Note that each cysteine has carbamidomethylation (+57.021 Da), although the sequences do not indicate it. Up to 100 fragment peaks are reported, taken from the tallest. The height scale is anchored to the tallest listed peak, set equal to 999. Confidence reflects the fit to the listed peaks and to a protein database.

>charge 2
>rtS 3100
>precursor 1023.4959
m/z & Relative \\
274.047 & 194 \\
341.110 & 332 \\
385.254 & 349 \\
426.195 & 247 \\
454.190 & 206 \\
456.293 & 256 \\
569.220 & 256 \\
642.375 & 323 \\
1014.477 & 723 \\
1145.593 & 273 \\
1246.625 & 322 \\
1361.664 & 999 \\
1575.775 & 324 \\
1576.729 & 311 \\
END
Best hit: QGDGLDVDTSSTLDWAPLR
Assignment confidence: fairly high, 90%
Molecular formula: C87H136N24O33
Intensity explained: 85%
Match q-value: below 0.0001
From protein: Ribonucleoside-diphosphate reductase (RAM_14635, A0A9R0U8C9)
Position in protein: 719-737
Organism: Amycolatopsis mediterranei
Measured neutral mass: 2044.977 Da
Residues whose order the peaks leave open: Q1-L5, D6-V7, S10-D14, P17-R19
Fragment ions: 385.254 y3 | 456.293 y4 | 642.375 y5 | 1145.593 y10 | 1246.625 y11 | 1361.664 y12 | 1575.775 y14 | 341.110 b4-NH3 | 454.190 b5-NH3 | 569.220 b6-NH3 | 1014.477 precursor-H2O^2

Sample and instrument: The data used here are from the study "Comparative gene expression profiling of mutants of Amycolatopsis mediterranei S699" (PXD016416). Biological source: Amycolatopsis mediterranei S699. Sample details: material: cells. Proteolysis was carried out with trypsin. The instrument used was Q Exactive.